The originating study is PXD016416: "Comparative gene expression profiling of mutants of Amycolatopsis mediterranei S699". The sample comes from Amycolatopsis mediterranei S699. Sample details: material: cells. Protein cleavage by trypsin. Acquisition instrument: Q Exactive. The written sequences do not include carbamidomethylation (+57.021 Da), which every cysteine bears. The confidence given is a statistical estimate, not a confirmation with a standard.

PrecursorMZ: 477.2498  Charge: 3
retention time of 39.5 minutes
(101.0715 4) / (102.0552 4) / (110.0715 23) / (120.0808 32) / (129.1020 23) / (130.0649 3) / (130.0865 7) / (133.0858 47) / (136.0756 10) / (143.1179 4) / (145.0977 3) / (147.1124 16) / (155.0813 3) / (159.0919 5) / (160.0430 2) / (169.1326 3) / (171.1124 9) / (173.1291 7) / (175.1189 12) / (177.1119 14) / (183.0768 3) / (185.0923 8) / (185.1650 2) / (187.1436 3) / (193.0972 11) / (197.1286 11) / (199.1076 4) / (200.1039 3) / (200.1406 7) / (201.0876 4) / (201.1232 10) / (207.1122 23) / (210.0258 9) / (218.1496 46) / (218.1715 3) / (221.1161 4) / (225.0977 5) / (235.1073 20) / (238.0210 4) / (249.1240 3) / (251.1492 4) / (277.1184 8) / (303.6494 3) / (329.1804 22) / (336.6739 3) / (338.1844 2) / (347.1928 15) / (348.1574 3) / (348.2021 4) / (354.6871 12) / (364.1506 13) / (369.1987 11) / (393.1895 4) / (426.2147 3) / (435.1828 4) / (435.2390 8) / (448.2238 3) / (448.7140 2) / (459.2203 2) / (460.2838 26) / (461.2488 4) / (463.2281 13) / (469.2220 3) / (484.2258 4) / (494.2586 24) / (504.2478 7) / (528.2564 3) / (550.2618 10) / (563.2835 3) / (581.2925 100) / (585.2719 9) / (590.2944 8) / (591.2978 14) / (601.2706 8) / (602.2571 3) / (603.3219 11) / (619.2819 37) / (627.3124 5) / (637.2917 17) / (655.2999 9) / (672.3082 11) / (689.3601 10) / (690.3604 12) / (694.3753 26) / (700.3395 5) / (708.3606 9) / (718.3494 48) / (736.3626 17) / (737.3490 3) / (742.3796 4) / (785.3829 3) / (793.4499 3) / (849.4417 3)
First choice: DPIHSSVISFEAK, firm
Chemical formula: C64H100N16O21 | Calculated mass: 1428.7249 Da | Precursor mass error: +1.9 ppm | Share of listed intensity explained: 60% | From protein: DNA gyrase subunit B (gyrB, A0A9R0U4A8) | Residues: 249-261 | Organism: Amycolatopsis mediterranei | Precursor neutral mass: 1428.728 Da | Residues whose order the peaks leave open: D1-H4
Matched peaks:
y1+ 147.11
y2+ 218.15
y3+ 347.19
y4+ 494.26
y5+ 581.29
y6+ 694.38
y7+ 793.45
b4+ 463.23
b5+ 550.26
b6+ 637.29
b7+ 736.36
b8+ 849.44
y1-H2O+ 129.10
y1-NH3+ 130.09
y2-H2O+ 200.14
y2-NH3+ 201.12
y3-H2O+ 329.18
y5-H2O+ 563.28
b6-H2O+ 619.28
b7-H2O+ 718.35
a2+ 185.09
internal-EA-H2O 183.08
internal-EA 201.09
internal-SF-CO 207.11
internal-HS 225.10
internal-SF 235.11
internal-FE-CO 249.12
internal-IH 251.15
internal-FE 277.12
internal-IHS 338.18
internal-FEA 348.16
internal-PIH 348.20
internal-SFE 364.15
immonium E 102.06
immonium H 110.07
immonium F 120.08